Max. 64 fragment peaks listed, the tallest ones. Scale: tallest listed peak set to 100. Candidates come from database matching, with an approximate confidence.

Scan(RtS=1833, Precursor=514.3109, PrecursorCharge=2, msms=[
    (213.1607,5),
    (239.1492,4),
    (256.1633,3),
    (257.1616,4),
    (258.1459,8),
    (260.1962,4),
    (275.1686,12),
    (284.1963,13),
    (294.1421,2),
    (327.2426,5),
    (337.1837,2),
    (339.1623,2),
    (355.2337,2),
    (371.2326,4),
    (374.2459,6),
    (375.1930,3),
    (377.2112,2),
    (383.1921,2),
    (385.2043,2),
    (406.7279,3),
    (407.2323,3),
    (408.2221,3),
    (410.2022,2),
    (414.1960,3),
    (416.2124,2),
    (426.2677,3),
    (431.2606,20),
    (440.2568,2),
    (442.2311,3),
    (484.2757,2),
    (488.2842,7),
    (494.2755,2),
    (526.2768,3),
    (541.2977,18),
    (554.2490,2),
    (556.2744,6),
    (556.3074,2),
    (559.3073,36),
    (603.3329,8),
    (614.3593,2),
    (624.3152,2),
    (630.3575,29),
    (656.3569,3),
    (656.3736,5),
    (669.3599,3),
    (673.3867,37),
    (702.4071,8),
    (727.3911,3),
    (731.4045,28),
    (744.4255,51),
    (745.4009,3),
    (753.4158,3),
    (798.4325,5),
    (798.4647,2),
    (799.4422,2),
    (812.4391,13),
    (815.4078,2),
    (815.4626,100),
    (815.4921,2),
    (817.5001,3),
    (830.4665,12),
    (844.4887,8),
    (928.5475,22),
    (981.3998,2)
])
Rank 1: VLAALEGVQK, confident
Modified residues: none
Elemental formula: C46H82N12O14
Monoisotopic mass: 1026.6073 Da
Mass error: -0.1 ppm
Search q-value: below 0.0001
Protein match: Catalase-peroxidase (katG, O31066)
Position in protein: 503-512
Residues the ladder does not order: L5-E6, G7-V8, Q9-K10
Peak labels: {"b2": 213.16, "int. LAA": 256.16, "y2-H2O": 257.16, "y2-NH3": 258.15, "y2": 275.17, "b3": 284.20, "b4": 355.23, "int. EGVQ": 414.20, "y4": 431.26, "y6-NH3": 656.36, "y6": 673.39, "y7-NH3": 727.39, "y7": 744.43, "y8-NH3": 798.43, "y8-NH3 M+1": 799.44, "y8": 815.46, "y9": 928.55}
Further peaks fit a co-eluting peptide: VVQVVEDLK, 2+, precursor 514.80. Ions: y2 260.20, b4 426.27, y5 603.33, y6 702.41, y7 830.47

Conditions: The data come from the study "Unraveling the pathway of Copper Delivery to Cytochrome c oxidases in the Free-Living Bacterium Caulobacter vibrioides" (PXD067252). The sample is from Caulobacter vibrioides NA1000. Sample conditions: strain: NA1000; material: whole cells. Digestion enzyme: trypsin. Data were collected on timsTOF Pro.